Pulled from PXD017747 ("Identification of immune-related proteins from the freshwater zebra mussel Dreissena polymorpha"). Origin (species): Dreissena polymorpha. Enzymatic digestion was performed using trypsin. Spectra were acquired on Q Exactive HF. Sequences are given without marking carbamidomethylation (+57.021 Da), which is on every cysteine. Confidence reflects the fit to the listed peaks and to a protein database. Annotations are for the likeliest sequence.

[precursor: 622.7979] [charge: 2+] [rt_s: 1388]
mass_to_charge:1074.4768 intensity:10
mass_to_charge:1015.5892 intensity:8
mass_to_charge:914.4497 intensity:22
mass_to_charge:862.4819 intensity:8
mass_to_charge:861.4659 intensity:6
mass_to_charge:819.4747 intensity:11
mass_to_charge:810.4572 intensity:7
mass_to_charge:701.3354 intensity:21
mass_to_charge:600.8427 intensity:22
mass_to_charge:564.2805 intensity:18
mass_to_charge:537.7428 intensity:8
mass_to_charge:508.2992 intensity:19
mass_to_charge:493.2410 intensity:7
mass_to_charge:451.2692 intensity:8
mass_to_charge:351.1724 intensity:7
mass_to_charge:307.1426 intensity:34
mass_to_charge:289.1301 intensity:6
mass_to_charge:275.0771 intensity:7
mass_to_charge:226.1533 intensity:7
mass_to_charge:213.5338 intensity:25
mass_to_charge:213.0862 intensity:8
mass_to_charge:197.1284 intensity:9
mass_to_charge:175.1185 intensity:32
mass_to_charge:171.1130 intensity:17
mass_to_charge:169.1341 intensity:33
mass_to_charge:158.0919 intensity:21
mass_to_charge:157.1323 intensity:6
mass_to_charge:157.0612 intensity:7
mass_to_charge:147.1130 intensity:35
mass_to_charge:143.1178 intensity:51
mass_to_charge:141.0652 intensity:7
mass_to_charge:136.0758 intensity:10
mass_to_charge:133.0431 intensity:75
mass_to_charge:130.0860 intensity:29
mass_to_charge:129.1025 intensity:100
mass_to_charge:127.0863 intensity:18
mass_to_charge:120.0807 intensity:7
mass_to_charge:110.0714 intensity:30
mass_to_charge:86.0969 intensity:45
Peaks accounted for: 147.1130 = y1 +K, 307.1426 = y2 +C, 493.2410 = y4 +SV, 564.2805 = y5 +A, 701.3354 = y6 +H, 351.1724 = y6++, 914.4497 = y9 +GGV, 1074.4768 = y10 +C, 537.7428 = y10++, 171.1130 = b2 +GL, 129.1025 = y1-H2O, 130.0860 = y1-NH3, 289.1301 = y2-H2O, 143.1178 = a2, 86.0969 = imm. L/I, 110.0714 = imm. H, 133.0431 = imm. C(cam)
First choice: GLCGGVHASVCK (confidence 99%)
Chemical formula: C50H85N17O16S2 | Monoisotopic mass: 1243.5802 Da | Share of listed intensity explained: 64% | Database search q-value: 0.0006 | Source protein: ATP synthase subunit gamma (DPMN_016351, A0A9D4N9K0) | Organism: Dreissena polymorpha | Precursor neutral mass: 1243.581 Da